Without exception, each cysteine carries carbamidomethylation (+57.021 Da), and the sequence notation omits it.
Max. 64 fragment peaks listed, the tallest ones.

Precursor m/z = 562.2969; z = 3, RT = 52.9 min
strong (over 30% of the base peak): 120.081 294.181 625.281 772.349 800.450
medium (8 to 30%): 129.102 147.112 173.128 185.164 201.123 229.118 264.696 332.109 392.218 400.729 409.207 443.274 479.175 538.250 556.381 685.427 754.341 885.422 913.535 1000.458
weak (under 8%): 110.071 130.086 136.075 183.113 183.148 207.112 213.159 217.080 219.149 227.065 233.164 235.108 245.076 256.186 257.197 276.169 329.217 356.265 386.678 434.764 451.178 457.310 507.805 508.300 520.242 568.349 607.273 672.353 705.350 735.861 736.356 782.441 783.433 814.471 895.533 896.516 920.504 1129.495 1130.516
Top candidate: KKVTVEDLFSEDFK (confidence 99%)
Theoretical neutral mass: 1683.8720 Da; Error: -1.8 ppm; Bonds covered: 12 of 13; Residues whose order the peaks leave open: none
What each peak is: 120.081 (F immonium), 129.102 (b2(2+)), 130.086 (y1-17), 147.112 (y1), 173.128 (internal VT-28), 183.113 (internal VT-18), 201.123 (internal VT), 207.112 (internal FS-28), 217.080 (internal SE), 227.065 (internal ED-18), 229.118 (internal VE), 235.108 (internal FS), 245.076 (internal ED), 257.197 (b2), 276.169 (y2-18), 294.181 (y2), 329.217 (internal KVT), 332.109 (internal SED), 356.265 (b3), 386.678 (y6(2+)), 392.218 (b7-17(2+)), 400.729 (b7(2+)), 409.207 (y3), 457.310 (b4), 479.175 (internal FSED), 520.242 (y4-18), 538.250 (y4), 556.381 (b5), 607.273 (y5-18), 625.281 (y5), 685.427 (b6), 754.341 (y6-18), 772.349 (y6), 782.441 (b7-18), 800.450 (b7), 913.535 (b8), 1000.458 (y8), 1129.495 (y9)

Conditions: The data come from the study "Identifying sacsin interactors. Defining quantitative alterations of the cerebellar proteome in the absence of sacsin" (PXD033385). Organisms in this study: Homo sapiens and Mus musculus. Enzyme: trypsin. Fragment ions were generated by HCD.